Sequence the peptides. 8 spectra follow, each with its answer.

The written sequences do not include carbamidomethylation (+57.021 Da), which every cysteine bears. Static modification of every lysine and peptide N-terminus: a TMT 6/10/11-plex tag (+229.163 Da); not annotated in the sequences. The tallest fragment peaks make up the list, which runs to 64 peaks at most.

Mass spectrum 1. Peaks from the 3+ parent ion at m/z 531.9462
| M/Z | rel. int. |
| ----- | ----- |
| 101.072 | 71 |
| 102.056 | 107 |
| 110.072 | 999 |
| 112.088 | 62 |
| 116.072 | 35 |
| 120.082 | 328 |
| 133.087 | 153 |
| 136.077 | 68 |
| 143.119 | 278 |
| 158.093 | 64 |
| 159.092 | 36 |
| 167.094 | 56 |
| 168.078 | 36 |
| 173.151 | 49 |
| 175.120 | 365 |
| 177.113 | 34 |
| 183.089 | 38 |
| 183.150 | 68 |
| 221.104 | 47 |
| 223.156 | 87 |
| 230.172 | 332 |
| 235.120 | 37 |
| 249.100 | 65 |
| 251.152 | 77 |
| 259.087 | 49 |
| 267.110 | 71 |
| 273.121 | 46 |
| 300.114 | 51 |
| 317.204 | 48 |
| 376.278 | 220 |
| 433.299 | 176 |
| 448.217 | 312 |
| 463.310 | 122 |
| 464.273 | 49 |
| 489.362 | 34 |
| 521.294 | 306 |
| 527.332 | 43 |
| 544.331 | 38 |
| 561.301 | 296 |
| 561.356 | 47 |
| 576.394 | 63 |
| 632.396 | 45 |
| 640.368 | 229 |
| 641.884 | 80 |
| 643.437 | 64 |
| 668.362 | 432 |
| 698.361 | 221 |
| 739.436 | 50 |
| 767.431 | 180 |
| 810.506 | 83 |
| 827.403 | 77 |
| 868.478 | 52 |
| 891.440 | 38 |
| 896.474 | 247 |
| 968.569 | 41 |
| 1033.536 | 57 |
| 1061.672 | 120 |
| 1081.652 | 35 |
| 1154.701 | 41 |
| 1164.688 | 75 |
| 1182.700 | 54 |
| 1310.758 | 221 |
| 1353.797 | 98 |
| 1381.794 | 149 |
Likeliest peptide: SFGFVEHLGTDR (very strong, 99%)
Explained intensity: 63% | Backbone bonds with an ion: 9 of 11
Annotated peaks: 102.056 immonium E; 110.072 immonium H; 112.088 immonium R-17; 120.082 immonium F; 158.093 y1-17; 175.120 y1; 223.156 int HL-28; 230.172 cleaved tag; 249.100 int EH-18; 251.152 int HL; 267.110 int EH; 273.121 y2-17; 317.204 b1; 448.217 y4; 464.273 b2; 521.294 b3; 561.301 y5; 640.368 a4; 668.362 b4; 698.361 y6; 739.436 a5; 767.431 b5; 827.403 y7; 868.478 a6; 896.474 b6; 1033.536 b7

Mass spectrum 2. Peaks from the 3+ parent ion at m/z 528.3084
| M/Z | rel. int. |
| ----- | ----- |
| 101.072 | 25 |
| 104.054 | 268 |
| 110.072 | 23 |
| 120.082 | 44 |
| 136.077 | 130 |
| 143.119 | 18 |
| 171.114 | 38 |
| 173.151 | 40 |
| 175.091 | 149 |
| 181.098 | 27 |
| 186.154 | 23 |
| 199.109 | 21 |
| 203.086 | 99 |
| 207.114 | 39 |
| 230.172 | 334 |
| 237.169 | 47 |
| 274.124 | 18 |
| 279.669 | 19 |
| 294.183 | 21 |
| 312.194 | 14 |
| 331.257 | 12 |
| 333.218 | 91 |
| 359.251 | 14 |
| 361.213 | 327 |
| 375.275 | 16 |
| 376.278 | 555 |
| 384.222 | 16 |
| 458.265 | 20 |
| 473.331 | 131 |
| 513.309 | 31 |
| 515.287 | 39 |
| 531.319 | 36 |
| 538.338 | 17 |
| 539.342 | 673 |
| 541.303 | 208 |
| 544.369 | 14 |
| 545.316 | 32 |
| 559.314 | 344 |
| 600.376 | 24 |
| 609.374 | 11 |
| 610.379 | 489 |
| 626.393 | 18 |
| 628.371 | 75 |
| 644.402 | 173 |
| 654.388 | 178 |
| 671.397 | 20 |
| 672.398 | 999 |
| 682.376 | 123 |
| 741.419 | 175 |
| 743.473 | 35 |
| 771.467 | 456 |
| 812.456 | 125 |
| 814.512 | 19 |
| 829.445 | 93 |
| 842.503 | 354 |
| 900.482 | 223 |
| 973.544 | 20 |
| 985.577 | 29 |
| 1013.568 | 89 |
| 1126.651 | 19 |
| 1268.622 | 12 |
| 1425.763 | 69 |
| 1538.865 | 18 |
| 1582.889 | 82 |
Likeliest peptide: MPTLVAMAYK (very strong, 99%)
Explained intensity: 81% | Backbone bonds with an ion: 9 of 9
Annotated peaks: 104.054 immonium M; 136.077 immonium Y; 143.119 int VA-28; 171.114 int VA; 175.091 int AM-28; 181.098 int PT-18; 199.109 int PT; 203.086 int AM; 230.172 cleaved tag; 274.124 int AMA; 294.183 int PTL-18; 312.194 int PTL; 333.218 a1; 359.251 y1-17; 361.213 b1; 376.278 y1; 458.265 b2; 531.319 a3; 539.342 y2; 541.303 b3-18; 559.314 b3; 610.379 y3; 644.402 a4; 654.388 b4-18; 672.398 b4; 741.419 y4; 743.473 a5; 771.467 b5; 812.456 y5; 814.512 a6; 842.503 b6; 973.544 b7

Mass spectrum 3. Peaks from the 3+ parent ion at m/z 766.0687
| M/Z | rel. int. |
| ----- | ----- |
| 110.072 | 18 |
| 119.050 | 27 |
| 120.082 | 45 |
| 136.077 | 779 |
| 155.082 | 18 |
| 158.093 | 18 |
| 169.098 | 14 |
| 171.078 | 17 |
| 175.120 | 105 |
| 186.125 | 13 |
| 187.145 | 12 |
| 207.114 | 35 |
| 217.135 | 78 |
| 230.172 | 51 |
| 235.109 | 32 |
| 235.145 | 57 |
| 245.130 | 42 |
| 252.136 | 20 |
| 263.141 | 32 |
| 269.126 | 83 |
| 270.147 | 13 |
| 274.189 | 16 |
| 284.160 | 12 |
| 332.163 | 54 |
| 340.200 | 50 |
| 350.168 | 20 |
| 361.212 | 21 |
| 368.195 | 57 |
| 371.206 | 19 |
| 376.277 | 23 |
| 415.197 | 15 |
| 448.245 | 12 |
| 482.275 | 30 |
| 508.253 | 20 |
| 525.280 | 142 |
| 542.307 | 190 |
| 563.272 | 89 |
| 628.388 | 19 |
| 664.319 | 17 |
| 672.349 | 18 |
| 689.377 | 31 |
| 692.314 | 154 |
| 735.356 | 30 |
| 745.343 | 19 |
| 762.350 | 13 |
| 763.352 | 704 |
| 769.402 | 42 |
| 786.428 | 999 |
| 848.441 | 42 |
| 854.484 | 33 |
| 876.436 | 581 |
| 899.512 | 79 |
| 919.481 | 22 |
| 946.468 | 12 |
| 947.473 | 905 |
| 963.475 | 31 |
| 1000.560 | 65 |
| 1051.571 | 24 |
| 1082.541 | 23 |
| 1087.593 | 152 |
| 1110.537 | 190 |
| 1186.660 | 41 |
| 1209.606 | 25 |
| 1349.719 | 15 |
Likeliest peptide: MSDEALAYVSTLPFPGNVR (very strong, 99%)
Explained intensity: 92% | Backbone bonds with an ion: 16 of 18
Annotated peaks: 120.082 immonium F; 136.077 immonium Y; 155.082 int PG; 158.093 y1-17; 175.120 y1; 207.114 int AY-28; 217.135 int PF-28; 230.172 cleaved tag; 235.109 int AY; 245.130 int PF; 263.141 y5-17^2+; 269.126 int PGN; 274.189 y2; 361.212 b1; 368.195 int PGNV; 371.206 y3-17; 448.245 b2; 525.280 y5-17; 542.307 y5; 563.272 b3; 664.319 a4; 672.349 y6-17; 689.377 y6; 692.314 b4; 735.356 a5; 745.343 b5-18; 763.352 b5; 769.402 y7-17; 786.428 y7; 848.441 a6; 876.436 b6; 899.512 y8; 919.481 a7; 947.473 b7; 1000.560 y9; 1082.541 a8; 1087.593 y10; 1110.537 b8; 1186.660 y11; 1209.606 b9; 1349.719 y12

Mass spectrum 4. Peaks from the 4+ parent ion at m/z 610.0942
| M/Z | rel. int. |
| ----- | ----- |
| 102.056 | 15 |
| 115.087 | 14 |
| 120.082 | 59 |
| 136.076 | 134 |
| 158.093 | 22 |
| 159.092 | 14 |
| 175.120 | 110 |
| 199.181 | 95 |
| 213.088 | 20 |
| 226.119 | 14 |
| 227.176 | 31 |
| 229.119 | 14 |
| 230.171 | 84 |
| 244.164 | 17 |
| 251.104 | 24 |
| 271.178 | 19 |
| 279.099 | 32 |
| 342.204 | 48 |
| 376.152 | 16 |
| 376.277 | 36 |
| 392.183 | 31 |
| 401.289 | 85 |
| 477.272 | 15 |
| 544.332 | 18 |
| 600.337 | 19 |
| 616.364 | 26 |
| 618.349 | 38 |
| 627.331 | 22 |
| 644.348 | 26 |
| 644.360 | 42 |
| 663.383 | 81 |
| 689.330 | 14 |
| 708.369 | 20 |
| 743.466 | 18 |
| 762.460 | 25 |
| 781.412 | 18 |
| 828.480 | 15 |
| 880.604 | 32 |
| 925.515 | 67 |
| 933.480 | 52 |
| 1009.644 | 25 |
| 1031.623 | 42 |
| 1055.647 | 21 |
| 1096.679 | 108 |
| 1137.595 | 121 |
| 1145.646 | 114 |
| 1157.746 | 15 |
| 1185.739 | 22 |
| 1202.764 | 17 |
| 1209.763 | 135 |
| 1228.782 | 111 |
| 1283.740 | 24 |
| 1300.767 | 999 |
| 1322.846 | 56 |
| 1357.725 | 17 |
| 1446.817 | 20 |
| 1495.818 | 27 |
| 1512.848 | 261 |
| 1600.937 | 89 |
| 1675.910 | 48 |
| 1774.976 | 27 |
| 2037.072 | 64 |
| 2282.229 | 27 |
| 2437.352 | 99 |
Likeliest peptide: REELAKDPDYVFDILR (very strong, 99%)
Explained intensity: 71% | Backbone bonds with an ion: 9 of 15
Annotated peaks: 102.056 immonium E; 120.082 immonium F; 136.076 immonium Y; 158.093 y1-17; 175.120 y1; 199.181 int IL-28; 213.088 int DP; 227.176 int IL; 229.119 int DI; 230.171 cleaved tag; 251.104 int DY-28; 271.178 y2-17; 279.099 int DY; 342.204 int DIL; 376.152 int PDY; 401.289 y3; 544.332 int AKD; 616.364 a3; 627.331 b3-17; 644.360 b3; 663.383 y5; 762.460 y6; 828.480 b5; 925.515 y7; 1137.595 y9; 1157.746 a6; 1185.739 b6; 1283.740 b7-17; 1300.767 b7; 1495.818 b9-17; 1512.848 b9; 1675.910 b10; 1774.976 b11; 2037.072 b13; 2437.352 precursor

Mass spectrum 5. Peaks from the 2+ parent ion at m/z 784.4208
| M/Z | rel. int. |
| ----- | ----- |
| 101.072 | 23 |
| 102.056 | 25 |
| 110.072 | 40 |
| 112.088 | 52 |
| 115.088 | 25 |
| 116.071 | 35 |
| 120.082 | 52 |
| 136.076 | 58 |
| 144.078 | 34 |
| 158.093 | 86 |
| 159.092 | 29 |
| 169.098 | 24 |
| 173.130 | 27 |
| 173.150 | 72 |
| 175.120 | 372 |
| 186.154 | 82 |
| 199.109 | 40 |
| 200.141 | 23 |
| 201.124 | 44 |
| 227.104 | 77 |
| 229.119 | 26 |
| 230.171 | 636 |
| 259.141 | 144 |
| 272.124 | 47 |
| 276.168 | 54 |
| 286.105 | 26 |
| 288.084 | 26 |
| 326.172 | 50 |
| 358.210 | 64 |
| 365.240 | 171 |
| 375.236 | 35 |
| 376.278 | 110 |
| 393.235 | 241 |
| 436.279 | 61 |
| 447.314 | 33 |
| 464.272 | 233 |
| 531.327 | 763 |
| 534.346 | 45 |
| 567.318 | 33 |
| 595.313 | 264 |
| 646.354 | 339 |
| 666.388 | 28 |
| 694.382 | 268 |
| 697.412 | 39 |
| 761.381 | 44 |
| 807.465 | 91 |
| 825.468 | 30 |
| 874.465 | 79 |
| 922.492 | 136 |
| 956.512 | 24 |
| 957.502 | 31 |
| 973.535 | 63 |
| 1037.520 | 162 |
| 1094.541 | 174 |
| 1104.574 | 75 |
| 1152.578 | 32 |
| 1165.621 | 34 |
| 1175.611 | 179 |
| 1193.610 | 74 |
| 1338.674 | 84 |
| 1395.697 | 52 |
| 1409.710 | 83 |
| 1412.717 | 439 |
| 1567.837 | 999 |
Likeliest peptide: YAMVIDDGVVTR (very strong, 99%)
Explained intensity: 79% | Backbone bonds with an ion: 11 of 11
Annotated peaks: 112.088 immonium R-17; 136.076 immonium Y; 158.093 y1-17; 173.130 int VT-28; 175.120 y1; 201.124 int VT; 229.119 int ID; 230.171 cleaved tag; 259.141 y2-17; 272.124 int DGV; 276.168 y2; 288.084 int DDG; 358.210 y3-17; 365.240 a1; 375.236 y3; 393.235 b1; 436.279 a2; 464.272 b2; 531.327 y5; 567.318 a3; 595.313 b3; 646.354 y6; 666.388 a4; 694.382 b4; 761.381 y7; 807.465 b5; 874.465 y8; 922.492 b6; 956.512 y9-17; 973.535 y9; 1037.520 b7; 1094.541 b8; 1104.574 y10; 1165.621 a9; 1175.611 y11; 1193.610 b9; 1567.837 precursor

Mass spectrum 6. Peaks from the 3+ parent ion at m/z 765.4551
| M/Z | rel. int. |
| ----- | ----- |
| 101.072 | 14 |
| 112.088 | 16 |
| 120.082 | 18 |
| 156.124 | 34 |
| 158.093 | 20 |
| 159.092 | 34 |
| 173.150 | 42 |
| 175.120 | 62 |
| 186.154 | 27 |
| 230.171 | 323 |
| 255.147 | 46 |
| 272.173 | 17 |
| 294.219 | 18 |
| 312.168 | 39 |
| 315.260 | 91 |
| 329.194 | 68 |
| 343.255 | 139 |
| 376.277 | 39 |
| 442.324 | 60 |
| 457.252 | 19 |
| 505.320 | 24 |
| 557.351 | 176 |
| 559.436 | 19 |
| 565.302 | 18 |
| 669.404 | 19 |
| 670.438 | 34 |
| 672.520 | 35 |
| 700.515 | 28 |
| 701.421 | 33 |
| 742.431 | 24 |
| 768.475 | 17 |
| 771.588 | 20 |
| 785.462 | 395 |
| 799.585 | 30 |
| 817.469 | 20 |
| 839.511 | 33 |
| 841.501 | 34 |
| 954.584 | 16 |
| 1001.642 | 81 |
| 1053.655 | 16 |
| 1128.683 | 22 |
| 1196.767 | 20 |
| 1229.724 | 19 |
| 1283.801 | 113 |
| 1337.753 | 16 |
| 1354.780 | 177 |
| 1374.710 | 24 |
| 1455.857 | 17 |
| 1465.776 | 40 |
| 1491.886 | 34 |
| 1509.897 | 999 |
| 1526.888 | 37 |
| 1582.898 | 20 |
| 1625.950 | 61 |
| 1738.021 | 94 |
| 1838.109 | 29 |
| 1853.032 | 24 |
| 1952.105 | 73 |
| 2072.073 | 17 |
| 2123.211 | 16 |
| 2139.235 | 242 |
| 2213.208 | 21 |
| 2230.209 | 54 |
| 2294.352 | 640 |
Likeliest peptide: IVDIDPESKAVLVQGPR (very strong, 99%)
Explained intensity: 76% | Backbone bonds with an ion: 14 of 16
Annotated peaks: 101.072 immonium Q; 112.088 immonium R-17; 158.093 y1-17; 175.120 y1; 230.171 cleaved tag; 255.147 y2-17; 272.173 y2; 312.168 y3-17; 315.260 a1; 329.194 y3; 343.255 b1; 442.324 b2; 457.252 y4; 557.351 b3; 669.404 y6; 670.438 b4; 742.431 int PESKA; 768.475 y7; 785.462 b5; 839.511 y8; 841.501 int PESKAV; 1196.767 y9; 1283.801 y10; 1455.857 b9; 1491.886 y12-18; 1509.897 y12; 1526.888 b10; 1625.950 b11; 1738.021 y14; 1838.109 b13; 1853.032 y15; 1952.105 y16; 2294.352 precursor

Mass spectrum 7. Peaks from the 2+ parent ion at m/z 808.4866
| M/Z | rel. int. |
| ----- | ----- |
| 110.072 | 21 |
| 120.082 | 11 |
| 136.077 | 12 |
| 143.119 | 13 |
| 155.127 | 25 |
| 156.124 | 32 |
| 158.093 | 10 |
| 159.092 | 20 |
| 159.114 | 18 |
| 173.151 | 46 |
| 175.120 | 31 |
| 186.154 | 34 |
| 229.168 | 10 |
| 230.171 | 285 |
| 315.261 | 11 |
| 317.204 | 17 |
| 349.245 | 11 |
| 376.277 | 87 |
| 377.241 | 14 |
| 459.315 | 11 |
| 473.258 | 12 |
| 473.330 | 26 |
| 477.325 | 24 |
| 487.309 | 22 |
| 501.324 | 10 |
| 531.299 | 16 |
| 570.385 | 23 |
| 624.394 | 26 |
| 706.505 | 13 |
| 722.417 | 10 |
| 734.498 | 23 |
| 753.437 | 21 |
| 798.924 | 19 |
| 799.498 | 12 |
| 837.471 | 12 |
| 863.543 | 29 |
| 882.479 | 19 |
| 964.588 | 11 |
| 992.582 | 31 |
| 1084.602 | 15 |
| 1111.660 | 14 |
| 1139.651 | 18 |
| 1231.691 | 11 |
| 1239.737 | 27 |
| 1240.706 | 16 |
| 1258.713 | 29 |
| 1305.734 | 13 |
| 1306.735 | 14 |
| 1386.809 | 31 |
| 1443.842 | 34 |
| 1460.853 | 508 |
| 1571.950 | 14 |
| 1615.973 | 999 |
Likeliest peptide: FKEEFTK (strong, 90%)
Explained intensity: 60% | Backbone bonds with an ion: 6 of 6
Annotated peaks: 120.082 immonium F; 230.171 cleaved tag; 349.245 a1; 376.277 y1; 377.241 b1; 459.315 y2-18; 477.325 y2; 624.394 y3; 706.505 a2; 734.498 b2; 753.437 y4; 863.543 b3; 882.479 y5; 964.588 a4; 992.582 b4; 1111.660 a5; 1139.651 b5; 1239.737 y6; 1240.706 b6; 1615.973 precursor

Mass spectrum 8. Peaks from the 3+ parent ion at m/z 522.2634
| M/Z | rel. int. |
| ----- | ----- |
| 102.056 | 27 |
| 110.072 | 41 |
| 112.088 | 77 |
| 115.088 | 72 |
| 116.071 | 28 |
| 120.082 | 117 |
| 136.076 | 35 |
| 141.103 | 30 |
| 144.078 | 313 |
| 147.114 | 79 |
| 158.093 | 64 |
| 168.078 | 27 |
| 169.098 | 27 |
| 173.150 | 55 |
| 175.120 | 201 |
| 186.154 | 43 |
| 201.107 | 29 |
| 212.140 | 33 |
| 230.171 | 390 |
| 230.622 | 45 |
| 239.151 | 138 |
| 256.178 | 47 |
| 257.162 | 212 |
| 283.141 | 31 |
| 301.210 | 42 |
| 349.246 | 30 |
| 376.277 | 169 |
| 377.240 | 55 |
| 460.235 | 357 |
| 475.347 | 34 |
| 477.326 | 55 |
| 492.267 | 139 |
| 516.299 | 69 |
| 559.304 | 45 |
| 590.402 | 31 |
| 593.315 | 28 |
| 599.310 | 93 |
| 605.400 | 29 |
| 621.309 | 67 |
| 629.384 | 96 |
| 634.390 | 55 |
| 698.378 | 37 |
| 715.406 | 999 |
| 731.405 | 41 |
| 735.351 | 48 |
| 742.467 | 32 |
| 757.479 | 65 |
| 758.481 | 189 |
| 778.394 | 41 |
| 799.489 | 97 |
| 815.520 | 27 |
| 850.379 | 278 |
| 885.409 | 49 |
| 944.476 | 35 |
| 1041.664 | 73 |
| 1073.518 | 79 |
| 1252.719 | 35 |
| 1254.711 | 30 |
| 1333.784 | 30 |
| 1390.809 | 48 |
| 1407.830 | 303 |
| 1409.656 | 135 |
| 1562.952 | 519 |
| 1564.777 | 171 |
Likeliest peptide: FDENDVRPMGR (very strong, 99%)
Explained intensity: 48% | Backbone bonds with an ion: 7 of 10
Annotated peaks: 102.056 immonium E; 112.088 immonium R-17; 120.082 immonium F; 158.093 y1-17; 175.120 y1; 230.171 cleaved tag; 230.622 y4^2+; 349.246 a1; 377.240 b1; 460.235 y4; 492.267 b2; 593.315 a3; 599.310 y5-17; 621.309 b3; 698.378 y6-17; 715.406 y6; 735.351 b4; 850.379 b5; 944.476 y8; 1073.518 y9; 1564.777 precursor

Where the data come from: The sample originates from Cupriavidus necator H16. Digestion: trypsin. MS/MS acquired on Q Exactive. The software merged each recognised isotope cluster into one peak at charge 1.